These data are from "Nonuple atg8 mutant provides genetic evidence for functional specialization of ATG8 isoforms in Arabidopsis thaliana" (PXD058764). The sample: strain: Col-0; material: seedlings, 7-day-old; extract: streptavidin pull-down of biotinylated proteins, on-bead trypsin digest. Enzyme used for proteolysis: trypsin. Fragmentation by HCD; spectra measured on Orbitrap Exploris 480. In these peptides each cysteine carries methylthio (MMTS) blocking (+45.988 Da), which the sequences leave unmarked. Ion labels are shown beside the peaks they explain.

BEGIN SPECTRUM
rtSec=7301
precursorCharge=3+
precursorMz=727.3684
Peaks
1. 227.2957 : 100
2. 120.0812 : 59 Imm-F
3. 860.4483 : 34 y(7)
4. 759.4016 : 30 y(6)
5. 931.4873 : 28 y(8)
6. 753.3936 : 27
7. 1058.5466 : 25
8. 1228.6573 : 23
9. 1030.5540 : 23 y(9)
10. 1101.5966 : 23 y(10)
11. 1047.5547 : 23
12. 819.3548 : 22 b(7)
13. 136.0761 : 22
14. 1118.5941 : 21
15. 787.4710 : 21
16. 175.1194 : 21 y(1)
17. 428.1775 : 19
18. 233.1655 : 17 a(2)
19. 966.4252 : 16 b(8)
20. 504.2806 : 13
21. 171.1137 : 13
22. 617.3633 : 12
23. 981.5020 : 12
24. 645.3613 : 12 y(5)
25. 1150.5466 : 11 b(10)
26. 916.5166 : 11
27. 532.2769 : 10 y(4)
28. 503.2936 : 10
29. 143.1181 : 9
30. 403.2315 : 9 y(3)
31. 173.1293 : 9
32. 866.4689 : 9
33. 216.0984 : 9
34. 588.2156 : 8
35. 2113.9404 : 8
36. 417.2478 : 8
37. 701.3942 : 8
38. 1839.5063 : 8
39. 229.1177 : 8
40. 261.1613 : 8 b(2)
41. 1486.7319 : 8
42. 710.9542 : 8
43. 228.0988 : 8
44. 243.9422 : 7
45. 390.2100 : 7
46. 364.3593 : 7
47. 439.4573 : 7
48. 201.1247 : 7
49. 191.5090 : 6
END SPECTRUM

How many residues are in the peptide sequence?
19 residues.

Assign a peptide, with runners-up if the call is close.
FLGDEEQFLAVATNLEEVR
Conf.: 99%

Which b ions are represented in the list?
b2, b7, b8 and b10.

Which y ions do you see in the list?
y1, y3, y4, y5, y6, y7, y8, y9 and y10.